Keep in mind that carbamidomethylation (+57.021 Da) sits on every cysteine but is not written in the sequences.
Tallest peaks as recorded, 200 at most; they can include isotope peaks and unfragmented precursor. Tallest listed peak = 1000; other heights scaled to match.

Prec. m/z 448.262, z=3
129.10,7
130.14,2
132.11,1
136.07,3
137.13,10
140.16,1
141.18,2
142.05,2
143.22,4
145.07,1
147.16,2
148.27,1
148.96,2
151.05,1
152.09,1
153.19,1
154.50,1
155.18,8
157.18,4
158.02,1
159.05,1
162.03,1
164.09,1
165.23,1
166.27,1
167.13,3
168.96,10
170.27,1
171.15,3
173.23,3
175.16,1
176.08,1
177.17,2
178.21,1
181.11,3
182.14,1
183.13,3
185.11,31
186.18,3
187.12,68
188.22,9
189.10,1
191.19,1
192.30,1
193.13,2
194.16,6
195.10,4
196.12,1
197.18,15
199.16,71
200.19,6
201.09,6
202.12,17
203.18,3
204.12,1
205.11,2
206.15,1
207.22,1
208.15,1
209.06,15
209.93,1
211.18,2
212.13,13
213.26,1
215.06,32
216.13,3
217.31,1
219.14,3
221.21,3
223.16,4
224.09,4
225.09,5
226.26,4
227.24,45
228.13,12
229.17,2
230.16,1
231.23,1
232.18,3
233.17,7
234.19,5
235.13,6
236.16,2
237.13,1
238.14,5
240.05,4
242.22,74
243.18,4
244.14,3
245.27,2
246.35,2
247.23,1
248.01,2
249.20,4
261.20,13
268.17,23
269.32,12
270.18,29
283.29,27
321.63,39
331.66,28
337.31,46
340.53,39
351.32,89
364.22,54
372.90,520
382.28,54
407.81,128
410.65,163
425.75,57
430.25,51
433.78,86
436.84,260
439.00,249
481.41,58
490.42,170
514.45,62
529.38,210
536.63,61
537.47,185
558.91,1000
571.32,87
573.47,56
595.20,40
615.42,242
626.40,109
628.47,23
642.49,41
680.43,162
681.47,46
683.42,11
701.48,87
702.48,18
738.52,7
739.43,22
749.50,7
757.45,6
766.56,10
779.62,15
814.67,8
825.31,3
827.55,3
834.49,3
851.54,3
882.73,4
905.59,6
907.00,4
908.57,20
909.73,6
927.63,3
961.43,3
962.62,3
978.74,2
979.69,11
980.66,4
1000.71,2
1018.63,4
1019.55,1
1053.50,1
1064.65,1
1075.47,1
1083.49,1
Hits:
1. ILHAEHIFVAGK[+8.0142]	confident, 99%
PTMs: a heavy SILAC label on K12 | Molecular formula: C57[13C]6H99N15[15N]2O15 | Share of listed intensity explained: 54% | Bonds covered: 9 of 11 | Protein: Uncharacterized protein (NWMN_0534, A0A0H3KB62) | Residues: 33-44 | Precursor neutral mass: 1341.764 Da | Order not fixed by the main ion series: E5-H6, A10-G11
Peaks accounted for: 199.16 (a2), 227.24 (b2), 283.29 (y3), 351.32 (b6 2+), 372.90 (y10 3+), 382.28 (y4), 407.81 (b7 2+), 410.65 (y11 3+), 490.42 (y9 2+), 529.38 (y5), 558.91 (y10 2+), 595.20 (b11 2+), 615.42 (y11 2+), 642.49 (y6), 701.48 (b6), 702.48 (b6 isotope), 908.57 (y8), 909.73 (y8 isotope)

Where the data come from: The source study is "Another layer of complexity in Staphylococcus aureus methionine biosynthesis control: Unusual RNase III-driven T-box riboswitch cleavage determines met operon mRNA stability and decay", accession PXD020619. Origin (species): Staphylococcus aureus subsp. aureus str. Newman. The sample: strain: Newman; material: cells; medium: chemically defined medium without methionine; treatment: methionine addition after methionine deprivation; dose: 10 mM methionine. Digest: trypsin. Fragment masses are of low resolution, good to about 0.5 m/z.